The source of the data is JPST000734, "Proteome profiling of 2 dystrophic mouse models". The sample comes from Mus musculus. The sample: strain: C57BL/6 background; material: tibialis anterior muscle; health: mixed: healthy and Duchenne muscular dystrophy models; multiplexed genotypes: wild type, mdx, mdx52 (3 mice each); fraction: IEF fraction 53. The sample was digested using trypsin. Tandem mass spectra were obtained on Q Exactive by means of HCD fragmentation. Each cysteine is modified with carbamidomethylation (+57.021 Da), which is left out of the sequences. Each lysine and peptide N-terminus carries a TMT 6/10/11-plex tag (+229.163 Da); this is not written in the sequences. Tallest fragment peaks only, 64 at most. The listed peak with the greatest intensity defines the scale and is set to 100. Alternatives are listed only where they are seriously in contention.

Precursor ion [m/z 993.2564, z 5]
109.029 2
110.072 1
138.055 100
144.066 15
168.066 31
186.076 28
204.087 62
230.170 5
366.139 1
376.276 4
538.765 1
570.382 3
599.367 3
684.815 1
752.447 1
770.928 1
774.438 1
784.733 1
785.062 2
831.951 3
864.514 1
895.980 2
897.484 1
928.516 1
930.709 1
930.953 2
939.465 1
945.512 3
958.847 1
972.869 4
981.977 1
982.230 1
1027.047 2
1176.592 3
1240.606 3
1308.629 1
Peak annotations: -
Best match: unknown